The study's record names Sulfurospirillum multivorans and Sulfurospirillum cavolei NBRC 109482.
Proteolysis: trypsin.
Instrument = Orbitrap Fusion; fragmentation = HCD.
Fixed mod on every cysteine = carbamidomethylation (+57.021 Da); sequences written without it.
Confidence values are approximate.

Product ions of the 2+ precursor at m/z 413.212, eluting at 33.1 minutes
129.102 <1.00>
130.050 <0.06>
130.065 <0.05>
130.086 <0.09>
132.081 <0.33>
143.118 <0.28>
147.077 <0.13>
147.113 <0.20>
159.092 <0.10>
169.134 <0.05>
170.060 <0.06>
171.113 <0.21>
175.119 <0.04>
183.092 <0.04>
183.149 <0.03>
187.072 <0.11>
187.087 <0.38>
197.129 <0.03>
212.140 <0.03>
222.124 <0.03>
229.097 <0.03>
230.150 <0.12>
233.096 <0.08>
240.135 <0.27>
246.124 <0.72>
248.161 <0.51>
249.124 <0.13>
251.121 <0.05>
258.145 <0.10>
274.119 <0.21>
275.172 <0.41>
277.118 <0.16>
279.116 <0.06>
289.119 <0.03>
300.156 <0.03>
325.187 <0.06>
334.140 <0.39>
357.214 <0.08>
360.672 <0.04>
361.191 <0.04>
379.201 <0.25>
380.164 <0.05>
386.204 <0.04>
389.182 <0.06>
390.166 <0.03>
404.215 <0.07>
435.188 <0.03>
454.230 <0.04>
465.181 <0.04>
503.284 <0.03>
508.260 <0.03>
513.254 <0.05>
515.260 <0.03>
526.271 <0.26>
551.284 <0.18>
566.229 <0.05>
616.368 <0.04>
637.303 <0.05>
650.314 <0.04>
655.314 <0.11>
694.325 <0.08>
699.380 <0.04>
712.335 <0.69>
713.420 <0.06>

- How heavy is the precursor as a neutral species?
  With 1.00728 as the proton mass, (m/z − 1.00728) × 2 = 824.409 Da.

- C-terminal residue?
  Residue: lysine (K).

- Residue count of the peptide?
  7 residues.

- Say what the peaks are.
  147.113 (y1 +K); 248.161 (y2 +T); 379.201 (y3 +M); 526.271 (y4 +F); 655.314 (y5 +E); 712.335 (y6 +G); 171.113 (b2 +LG); 300.156 (b3 +E); 129.102 (y1-H2O); 130.086 (y1-NH3); 230.150 (y2-H2O); 361.191 (y3-H2O); 508.260 (y4-H2O); 637.303 (y5-H2O); 694.325 (y6-H2O); 143.118 (a2); 334.140 (internal-GEF); 380.164 (internal-FMT); 465.181 (internal-GEFM)

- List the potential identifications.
  LGEFMTK
Confidence in the match: 99%

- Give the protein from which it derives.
  Nickel-dependent hydrogenase large subunit (CFH80_07085, A0A2D3W809, Sulfurospirillum cavolei), residues 237 to 243 (shared; other genes: 1).

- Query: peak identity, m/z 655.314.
  The ion at m/z 655.314 is y5, corresponding to the last 5 residues (EFMTK), charge 1+.

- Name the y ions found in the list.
  y1, y2, y3, y4, y5 and y6.